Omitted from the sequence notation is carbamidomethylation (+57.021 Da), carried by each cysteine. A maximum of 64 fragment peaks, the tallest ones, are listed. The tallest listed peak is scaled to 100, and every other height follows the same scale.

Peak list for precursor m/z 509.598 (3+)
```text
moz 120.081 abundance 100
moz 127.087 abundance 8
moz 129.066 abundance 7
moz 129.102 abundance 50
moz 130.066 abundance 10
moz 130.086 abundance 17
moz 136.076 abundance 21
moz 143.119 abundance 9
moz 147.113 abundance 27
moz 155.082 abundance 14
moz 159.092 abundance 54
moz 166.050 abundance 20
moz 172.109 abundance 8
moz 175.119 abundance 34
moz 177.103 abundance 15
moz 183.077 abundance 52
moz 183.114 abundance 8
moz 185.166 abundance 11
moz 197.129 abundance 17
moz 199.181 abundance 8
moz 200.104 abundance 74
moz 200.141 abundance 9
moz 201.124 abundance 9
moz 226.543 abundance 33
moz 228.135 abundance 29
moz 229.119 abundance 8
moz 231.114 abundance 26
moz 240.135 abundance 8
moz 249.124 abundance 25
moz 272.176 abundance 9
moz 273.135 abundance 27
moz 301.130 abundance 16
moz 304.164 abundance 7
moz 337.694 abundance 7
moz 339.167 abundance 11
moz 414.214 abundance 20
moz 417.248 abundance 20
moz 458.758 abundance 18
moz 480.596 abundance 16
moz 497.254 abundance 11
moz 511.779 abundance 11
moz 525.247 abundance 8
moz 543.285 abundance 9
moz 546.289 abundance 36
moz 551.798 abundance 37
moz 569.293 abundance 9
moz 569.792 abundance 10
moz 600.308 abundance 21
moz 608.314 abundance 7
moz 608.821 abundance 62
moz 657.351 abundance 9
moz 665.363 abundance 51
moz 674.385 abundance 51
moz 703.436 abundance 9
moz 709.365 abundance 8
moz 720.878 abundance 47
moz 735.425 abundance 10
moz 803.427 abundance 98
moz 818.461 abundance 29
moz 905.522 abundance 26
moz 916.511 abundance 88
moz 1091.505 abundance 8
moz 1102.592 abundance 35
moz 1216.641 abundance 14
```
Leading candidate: EFLDGFDESKVIK [90%]
PTMs: none | Explained intensity: 18% | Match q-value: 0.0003 | From protein: Na+/H+ antiporter NhaD-like permease (Ferpe_0767, H9UBJ1) | Protein's organism: Fervidobacterium pennivorans | Stretches of unproven order: E1-L3, G5-F6, E8-I12
Labelled peaks:
immonium F 120.081
y1-H2O 129.102
y7 818.461
y1 147.113
a2 249.124
y1-NH3 130.086
y9²⁺ 511.779
y10²⁺ iso1 569.792
y6 703.436
y10²⁺ 569.293

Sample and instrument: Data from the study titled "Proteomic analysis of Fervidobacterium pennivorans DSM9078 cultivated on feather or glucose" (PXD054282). The specimen is from Fervidobacterium pennivorans DSM 9078. Sample conditions: strain: DSM 9078; genome: CP003260. The sample was digested using trypsin. Instrument of acquisition: Orbitrap Exploris 480.